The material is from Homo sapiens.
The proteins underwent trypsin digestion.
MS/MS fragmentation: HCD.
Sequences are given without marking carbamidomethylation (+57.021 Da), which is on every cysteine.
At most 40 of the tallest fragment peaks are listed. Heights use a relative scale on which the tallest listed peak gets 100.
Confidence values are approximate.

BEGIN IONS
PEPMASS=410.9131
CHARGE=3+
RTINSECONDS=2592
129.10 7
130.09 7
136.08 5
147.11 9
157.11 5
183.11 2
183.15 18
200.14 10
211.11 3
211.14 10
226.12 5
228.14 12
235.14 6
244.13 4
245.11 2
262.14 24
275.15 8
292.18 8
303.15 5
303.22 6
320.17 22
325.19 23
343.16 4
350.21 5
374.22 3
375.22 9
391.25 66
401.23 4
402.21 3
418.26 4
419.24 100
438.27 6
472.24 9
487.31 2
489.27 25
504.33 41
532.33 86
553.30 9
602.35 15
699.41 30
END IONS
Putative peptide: RYVLPLNIDK 0.99
Monoisotopic mass: 1229.7132 Da; Error: +3.5 ppm; Cleavages seen: 8 of 9; From protein: Retinoid isomerohydrolase (RPE65, Q16518); Residues: 367-376; Organism: Homo sapiens; Order not fixed by the main ion series: R1-Y2
Assigned peaks: 147.11 = y1, 262.14 = y2, 375.22 = y3, 489.27 = y4, 602.35 = y5, 699.41 = y6, 350.21 = y6 2+, 320.17 = b2, 419.24 = b3, 532.33 = b4, 129.10 = y1-H2O, 130.09 = y1-NH3, 244.13 = y2-H2O, 245.11 = y2-NH3, 472.24 = y4-NH3, 303.15 = b2-NH3, 401.23 = b3-H2O, 402.21 = b3-NH3, 292.18 = a2, 391.25 = a3, 504.33 = a4, 183.15 = LP-CO internal, 200.14 = LN-CO internal, 211.14 = LP internal, 228.14 = LN internal, 325.19 = PLN internal, 343.16 = NID internal, 438.27 = LPLN internal, 553.30 = PLNID internal, 136.08 = immonium Y